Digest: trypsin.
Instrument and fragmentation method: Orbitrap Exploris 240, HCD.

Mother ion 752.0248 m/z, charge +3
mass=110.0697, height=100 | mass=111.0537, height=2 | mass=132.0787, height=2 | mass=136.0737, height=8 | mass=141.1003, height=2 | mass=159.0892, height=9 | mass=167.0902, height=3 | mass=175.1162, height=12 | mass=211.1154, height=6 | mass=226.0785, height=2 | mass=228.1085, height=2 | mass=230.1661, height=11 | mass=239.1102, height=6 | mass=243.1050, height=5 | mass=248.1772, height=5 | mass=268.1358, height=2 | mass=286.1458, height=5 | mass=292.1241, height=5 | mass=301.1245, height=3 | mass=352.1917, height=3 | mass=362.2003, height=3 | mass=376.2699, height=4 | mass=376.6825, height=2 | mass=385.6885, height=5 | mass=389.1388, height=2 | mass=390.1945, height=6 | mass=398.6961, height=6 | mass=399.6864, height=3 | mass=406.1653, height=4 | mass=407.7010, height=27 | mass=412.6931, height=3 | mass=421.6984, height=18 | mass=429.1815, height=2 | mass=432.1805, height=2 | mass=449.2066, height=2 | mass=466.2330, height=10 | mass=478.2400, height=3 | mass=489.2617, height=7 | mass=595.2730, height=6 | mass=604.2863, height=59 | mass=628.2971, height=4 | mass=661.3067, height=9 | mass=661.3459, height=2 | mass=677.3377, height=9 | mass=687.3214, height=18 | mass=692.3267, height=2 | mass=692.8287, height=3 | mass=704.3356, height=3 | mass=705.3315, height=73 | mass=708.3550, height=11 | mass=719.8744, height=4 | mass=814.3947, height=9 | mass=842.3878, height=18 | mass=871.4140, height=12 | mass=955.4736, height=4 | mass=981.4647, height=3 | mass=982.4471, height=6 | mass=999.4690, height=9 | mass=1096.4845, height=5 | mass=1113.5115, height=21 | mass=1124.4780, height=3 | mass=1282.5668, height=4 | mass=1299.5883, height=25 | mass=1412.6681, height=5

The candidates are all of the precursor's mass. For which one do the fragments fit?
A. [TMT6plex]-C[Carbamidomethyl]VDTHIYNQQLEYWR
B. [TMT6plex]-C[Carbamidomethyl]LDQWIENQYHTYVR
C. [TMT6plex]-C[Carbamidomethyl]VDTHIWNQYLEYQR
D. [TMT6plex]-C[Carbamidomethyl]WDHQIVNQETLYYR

Chosen: C ([TMT6plex]-C[Carbamidomethyl]VDTHIWNQYLEYQR). b and y ion matches: 11 for A, 2 for B, 18 for C and 2 for D.

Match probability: 99%
Peak annotations: 110.0697 (imm(H)), 136.0737 (imm(Y)), 159.0892 (imm(W)), 175.1162 (y1), 211.1154 (int. TH-28), 230.1661 (intact tag), 239.1102 (int. TH), 243.1050 (int. NQ), 286.1458 (y2-17), 292.1241 (int. QY), 301.1245 (int. WN), 352.1917 (int. THI), 362.2003 (a1), 390.1945 (b1), 406.1653 (int. NQY), 412.6931 (b5-18(2+)), 421.6984 (b5(2+)), 429.1815 (int. WNQ), 449.2066 (y3-17), 466.2330 (y3), 478.2400 (b6(2+)), 489.2617 (b2), 595.2730 (y4), 604.2863 (b3), 628.2971 (b8(2+)), 677.3377 (a4), 687.3214 (b4-18), 692.3267 (b9(2+)), 692.8287 (b9(2+)+i), 705.3315 (b4), 708.3550 (y5), 814.3947 (a5), 842.3878 (b5), 871.4140 (y6), 955.4736 (b6), 981.4647 (y7-18), 982.4471 (y7-17), 999.4690 (y7), 1096.4845 (y8-17), 1113.5115 (y8), 1282.5668 (y9-17), 1299.5883 (y9), 1412.6681 (y10)